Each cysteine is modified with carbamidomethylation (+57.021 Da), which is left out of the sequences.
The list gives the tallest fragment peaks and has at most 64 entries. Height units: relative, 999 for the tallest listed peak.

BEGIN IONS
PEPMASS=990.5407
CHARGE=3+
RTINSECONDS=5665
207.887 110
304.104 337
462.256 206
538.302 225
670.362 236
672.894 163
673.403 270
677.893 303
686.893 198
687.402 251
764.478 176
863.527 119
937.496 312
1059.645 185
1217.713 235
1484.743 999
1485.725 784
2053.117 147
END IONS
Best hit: LLSHSLLVTLASHLPSDFTPAVHASLDK
Probability: 0.90
Chemical formula: C135H217N35O40
Calculated mass: 2968.6022 Da
Share of listed intensity explained: 61%
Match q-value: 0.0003
Source protein: Hemoglobin subunit alpha (HBA, P01966)
Neutral mass: 2968.600 Da
Order taken from the database: L1-S5, T9-H13, P15-T19, P20-V22, H23-A24, S25-K28
What each peak is: 1484.743 -> y14; 937.496 -> y9; 677.893 -> b13-H2O++; 670.362 -> y6; 1217.713 -> b12-H2O; 538.302 -> b5; 462.256 -> y4; 686.893 -> b13++; 1059.645 -> b10-H2O; 764.478 -> b7; 863.527 -> b8

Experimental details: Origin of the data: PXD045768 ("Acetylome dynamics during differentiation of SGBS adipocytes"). The specimen is from Homo sapiens. Sample conditions: strain: SGBS; material: differentiating adipocytes (cells); treatment: adipogenic differentiation; extract: acetyl-lysine immunoaffinity enriched peptides. Enzyme used for proteolysis: trypsin. Instrument: Q Exactive HF.